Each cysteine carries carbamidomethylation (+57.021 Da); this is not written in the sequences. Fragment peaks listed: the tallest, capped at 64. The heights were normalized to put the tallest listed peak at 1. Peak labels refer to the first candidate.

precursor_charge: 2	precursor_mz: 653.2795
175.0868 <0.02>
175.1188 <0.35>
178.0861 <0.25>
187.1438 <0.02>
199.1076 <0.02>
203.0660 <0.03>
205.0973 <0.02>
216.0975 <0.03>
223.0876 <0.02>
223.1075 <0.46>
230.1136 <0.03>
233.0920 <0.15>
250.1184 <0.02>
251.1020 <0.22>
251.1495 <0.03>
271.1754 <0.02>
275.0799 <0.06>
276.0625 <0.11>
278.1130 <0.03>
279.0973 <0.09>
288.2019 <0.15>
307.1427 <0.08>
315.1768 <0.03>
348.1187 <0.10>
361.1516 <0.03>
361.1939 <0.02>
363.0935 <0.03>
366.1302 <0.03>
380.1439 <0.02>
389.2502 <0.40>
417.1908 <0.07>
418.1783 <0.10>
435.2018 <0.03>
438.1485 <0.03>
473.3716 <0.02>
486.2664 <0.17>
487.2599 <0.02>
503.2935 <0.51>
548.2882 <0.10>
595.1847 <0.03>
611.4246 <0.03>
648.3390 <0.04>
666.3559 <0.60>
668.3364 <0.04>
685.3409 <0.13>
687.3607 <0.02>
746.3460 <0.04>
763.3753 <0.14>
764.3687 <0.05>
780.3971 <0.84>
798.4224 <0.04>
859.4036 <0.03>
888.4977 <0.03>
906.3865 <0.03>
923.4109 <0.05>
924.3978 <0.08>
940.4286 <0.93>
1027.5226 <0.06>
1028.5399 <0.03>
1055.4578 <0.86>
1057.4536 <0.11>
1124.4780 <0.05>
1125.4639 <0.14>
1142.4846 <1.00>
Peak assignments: 175.1188 y1 +R, 288.2019 y2 +I, 389.2502 y3 +T, 503.2935 y4 +N, 666.3559 y5 +Y, 780.3971 y6 +N, 940.4286 y7 +C, 1055.4578 y8 +D, 1142.4846 y9 +S, 251.1020 b2 +YS, 366.1302 b3 +D, 271.1754 y2-17, 486.2664 y4-17, 648.3390 y5-18, 763.3753 y6-17, 923.4109 y7-17, 1124.4780 y9-18, 1125.4639 y9-17, 233.0920 b2-18, 348.1187 b3-18, 223.1075 a2, 203.0660 int(SD), 216.0975 int(NT), 250.1184 int(NY-28), 275.0799 int(CN), 276.0625 int(DC), 278.1130 int(NY), 363.0935 int(SDC)
Candidate sequences:
1. YSDCNYNTIR (confidence 0.99)
Molecular formula: C54H80N16O20S
Calculated monoisotopic mass: 1304.5456 Da
Precursor error: -0.8 ppm
Cleavages seen: 9 of 9
Neutral mass: 1304.544 Da
Stretches of unproven order: none

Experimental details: Tissue lysis, acetone precipitation, reduction and alkylation, trypsin digestion, ZipTip C18 cleanup; nano-LC on a 50 cm PepMap C18 column with a Q Exactive, data-dependent top-10 HCD, label-free quantification. Sample details: organism: Carassius carassius. The proteins had been digested by trypsin. Source instrument: Q Exactive.